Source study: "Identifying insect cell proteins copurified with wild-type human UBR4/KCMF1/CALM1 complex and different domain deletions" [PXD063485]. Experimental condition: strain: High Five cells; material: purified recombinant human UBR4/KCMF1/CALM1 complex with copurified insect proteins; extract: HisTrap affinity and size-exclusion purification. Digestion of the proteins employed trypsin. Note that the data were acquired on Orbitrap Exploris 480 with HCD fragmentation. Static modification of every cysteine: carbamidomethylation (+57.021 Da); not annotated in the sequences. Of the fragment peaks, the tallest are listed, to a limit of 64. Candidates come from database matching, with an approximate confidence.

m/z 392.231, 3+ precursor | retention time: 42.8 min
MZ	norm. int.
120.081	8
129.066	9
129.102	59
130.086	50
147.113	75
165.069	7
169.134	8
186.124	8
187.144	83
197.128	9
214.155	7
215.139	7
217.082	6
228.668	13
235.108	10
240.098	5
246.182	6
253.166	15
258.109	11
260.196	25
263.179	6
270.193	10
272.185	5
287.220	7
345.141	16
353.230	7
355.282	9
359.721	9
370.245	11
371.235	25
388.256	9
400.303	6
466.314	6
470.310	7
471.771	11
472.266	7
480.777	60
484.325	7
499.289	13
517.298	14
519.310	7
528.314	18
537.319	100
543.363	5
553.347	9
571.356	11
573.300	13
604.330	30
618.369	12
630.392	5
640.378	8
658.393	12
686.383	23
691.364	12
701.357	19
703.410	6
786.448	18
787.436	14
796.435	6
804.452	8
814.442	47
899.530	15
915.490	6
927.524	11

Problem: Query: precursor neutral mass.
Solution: That works out to 1173.671 Da: (m/z − 1.00728) × 3.

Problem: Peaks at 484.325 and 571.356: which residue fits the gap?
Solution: The step is 87.031; serine (S) has residue mass 87.032 and matches it.

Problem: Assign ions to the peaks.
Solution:
* 147.113 = y1 +K
* 260.196 = y2 +I
* 388.256 = y3 +Q
* 517.298 = y4 +E
* 604.330 = y5 +S
* 691.364 = y6 +S
* 804.452 = y7 +L
* 480.777 = y8++ +R
* 537.319 = y9++ +L
* 215.139 = b2 +TL
* 186.124 = b3++ +R
* 484.325 = b4 +L
* 571.356 = b5 +S
* 658.393 = b6 +S
* 787.436 = b7 +E
* 915.490 = b8 +Q
* 129.102 = y1-H2O
* 130.086 = y1-NH3
* 370.245 = y3-H2O
* 499.289 = y4-H2O
* 471.771 = y8-H2O++
* 472.266 = y8-NH3++
* 528.314 = y9-H2O++
* 197.128 = b2-H2O
* 353.230 = b3-H2O
* 466.314 = b4-H2O
* 553.347 = b5-H2O
* 640.378 = b6-H2O
* 187.144 = a2
* 543.363 = a5
* 630.392 = a6
* 217.082 = internal-SE
* 240.098 = internal-EQ-H2O
* 258.109 = internal-EQ
* 270.193 = internal-LR
* 345.141 = internal-SEQ
* 470.310 = internal-LRLS

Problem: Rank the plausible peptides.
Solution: TLRLSSEQIK 99%

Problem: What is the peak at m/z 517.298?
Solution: The ion y4 gives the peak at m/z 517.298; it corresponds to the last 4 residues (EQIK), charge 1+.

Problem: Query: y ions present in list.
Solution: y1, y2, y3, y4, y5, y6, y7, y8 and y9.

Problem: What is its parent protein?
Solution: phosphatidate phosphatase (LOC113496963, A0A7E5VVL8), residues 724 to 733.

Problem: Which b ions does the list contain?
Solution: b2, b3, b4, b5, b6, b7 and b8.